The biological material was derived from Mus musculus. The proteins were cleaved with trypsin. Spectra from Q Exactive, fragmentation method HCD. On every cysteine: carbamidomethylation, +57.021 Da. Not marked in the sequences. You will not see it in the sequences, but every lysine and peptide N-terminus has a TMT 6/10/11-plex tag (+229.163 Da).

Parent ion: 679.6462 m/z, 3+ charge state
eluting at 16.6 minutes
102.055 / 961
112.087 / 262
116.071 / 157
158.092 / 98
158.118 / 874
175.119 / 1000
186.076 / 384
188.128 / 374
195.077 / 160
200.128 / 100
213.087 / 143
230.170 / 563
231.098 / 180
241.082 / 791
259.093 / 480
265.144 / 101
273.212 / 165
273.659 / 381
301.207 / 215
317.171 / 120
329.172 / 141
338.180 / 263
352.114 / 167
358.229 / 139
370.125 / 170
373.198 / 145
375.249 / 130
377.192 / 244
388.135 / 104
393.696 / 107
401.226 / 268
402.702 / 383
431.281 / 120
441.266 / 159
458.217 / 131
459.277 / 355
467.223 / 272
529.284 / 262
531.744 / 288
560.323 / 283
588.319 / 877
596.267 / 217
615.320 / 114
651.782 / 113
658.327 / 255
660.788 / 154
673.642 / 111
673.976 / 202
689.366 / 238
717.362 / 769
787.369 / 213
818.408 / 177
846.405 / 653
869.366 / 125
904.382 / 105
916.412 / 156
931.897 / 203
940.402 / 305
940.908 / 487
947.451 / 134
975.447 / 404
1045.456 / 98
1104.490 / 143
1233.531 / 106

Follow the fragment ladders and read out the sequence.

In neutral form, the 3+ precursor at m/z 679.6462 has a mass of 2035.917 Da.

The b-ion series, read from the N-terminus, with a start of 1.007 (one proton):
b1 301.207: +300.200 = A with the terminal +229.16
b2 358.229: +57.022 = G
b3 459.277: +101.048 = T
b4 588.319: +129.042 = E
b5 717.362: +129.043 = E
b6 846.405: +129.043 = E
b7 975.447: +129.042 = E
b8 1104.490: +129.043 = E
b9 1233.531: +129.041 = E
From the final b ion to the whole peptide (MH+ minus water): 785.38 = a gap (residues unknown)

These singly charged ions give only part of the sequence: AGTEEEEEE[gap 785.38].

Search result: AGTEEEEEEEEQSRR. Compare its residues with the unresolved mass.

785.38 Da is EEQSRR, whose residues add up to 785.378.
The peptide's calculated mass is 2035.913 Da.

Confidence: confident
Matched peaks:
y1	175.119
E immonium	102.055
b4	588.319
int. EE-H2O	241.082
b5	717.362
b6	846.405
tag ion	230.170
int. EE	259.093
b7	975.447
y6 2+	402.702
y4 2+	273.659
b3	459.277
y8 2+	531.744
a4	560.323
y7 2+	467.223
y3-NH3	401.226
y5 2+	338.180
y4-NH3	529.284
R-NH3 immonium	112.087
y5-NH3	658.327
a5	689.366
y9 2+	596.267
b1	301.207
y6-NH3	787.369
precursor-NH3 3+	673.976
int. TE	231.098
a6	818.408
int. EEE-H2O	370.125
a1	273.212
b3-H2O	441.266
y7-NH3	916.412
y10 2+	660.788
int. TE-H2O	213.087
b8	1104.490
y5-H2O 2+	329.172
b2	358.229
a7	947.451
y7-H2O 2+	458.217
a3	431.281
y10-H2O 2+	651.782
precursor-H2O 3+	673.642
y6-H2O 2+	393.696
b9	1233.531
int. EEE	388.135
y4-NH3 2+	265.144
y1-NH3	158.092
y8-NH3	1045.456